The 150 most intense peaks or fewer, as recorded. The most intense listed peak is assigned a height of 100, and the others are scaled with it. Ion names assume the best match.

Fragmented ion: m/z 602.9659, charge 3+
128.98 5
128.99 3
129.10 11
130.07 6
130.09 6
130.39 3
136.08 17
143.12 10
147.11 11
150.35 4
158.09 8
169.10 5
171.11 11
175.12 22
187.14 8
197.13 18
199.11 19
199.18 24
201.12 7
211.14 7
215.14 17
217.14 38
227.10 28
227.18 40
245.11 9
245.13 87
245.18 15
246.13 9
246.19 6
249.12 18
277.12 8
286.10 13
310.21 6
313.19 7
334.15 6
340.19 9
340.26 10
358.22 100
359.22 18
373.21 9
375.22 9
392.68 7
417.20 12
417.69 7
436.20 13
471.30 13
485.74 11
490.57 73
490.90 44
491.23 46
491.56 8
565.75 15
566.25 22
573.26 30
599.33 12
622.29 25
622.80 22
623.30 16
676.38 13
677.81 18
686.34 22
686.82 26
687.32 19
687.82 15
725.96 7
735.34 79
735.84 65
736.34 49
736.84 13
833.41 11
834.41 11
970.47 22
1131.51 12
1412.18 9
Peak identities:
m/z 175.12: y1 +R
m/z 436.20: y3 +TC(cam)
m/z 573.26: y4 +H
m/z 686.34: y5 +L
m/z 833.41: y6 +F
m/z 417.20: y6^2
m/z 970.47: y7 +H
m/z 485.74: y7^2
m/z 565.75: y8^2 +C(cam)
m/z 622.29: y9^2 +I
m/z 686.82: y10^2 +E
m/z 735.34: y11^2 +P
m/z 490.57: y11^3
m/z 158.09: y1-NH3
m/z 677.81: y10-H2O^2
m/z 197.13: a2
m/z 310.21: a3
m/z 340.19: int(LPE)
m/z 490.90: y11^3 M+1
m/z 491.23: y11^3 M+2
m/z 491.56: y11^3 M+3
m/z 622.80: y9^2 M+1
m/z 623.30: y9^2 M+2
m/z 687.32: y10^2 M+1
m/z 735.84: y11^2 M+1
m/z 736.34: y11^2 M+2
m/z 736.84: y11^2 M+3
Putative peptide: (pyro)-QLLPEIC(cam)HFLHTC(cam)R
P(correct): 99%
Modified residues: cyclisation to pyroglutamate on the N-terminus, carbamidomethylation on C7 and carbamidomethylation on C13 | Chemical formula: C80H123N23O21S2 | Mass error: +3.0 ppm | Backbone bonds with an ion: 10 of 13 | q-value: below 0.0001 | Protein's organism: Mus musculus | Measured neutral mass: 1805.876 Da | Residues whose order the peaks leave open: Q1-L3, T12-C13

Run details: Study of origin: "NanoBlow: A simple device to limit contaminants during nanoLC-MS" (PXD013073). Organism of origin: Mus musculus. The sample: material: brain tryptic digest; dose: 100 ng peptide injected. The sample was digested using trypsin. Instrument: Q Exactive (fragmentation by HCD).